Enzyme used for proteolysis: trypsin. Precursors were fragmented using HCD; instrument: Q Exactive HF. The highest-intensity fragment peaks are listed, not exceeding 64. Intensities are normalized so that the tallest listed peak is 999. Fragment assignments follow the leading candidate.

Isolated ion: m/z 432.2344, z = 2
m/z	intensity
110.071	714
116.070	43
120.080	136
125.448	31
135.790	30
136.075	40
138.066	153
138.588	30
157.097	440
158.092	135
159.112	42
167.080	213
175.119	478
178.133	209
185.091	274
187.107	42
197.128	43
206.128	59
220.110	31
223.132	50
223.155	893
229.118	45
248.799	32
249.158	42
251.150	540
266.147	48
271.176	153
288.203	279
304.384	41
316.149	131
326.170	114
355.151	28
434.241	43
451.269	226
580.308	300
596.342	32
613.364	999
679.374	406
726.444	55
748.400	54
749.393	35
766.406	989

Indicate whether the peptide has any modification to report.
No, there is none to report.

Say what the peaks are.
y1 +R at 175.12; y2 +L at 288.20; y3 +Y at 451.27; y4 +E at 580.31; y5 +V at 679.37; y6 +S at 766.41; b2 +PS at 185.09; y1-NH3 at 158.09; y2-NH3 at 271.18; y3-NH3 at 434.24; y6-H2O at 748.40; b2-H2O at 167.08; b3-H2O at 266.15; a2 at 157.10; int SV-CO at 159.11; int SV at 187.11; int VE at 229.12; int SVE at 316.15; Imm-Y at 136.08

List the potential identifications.
PSVEYLR 0.99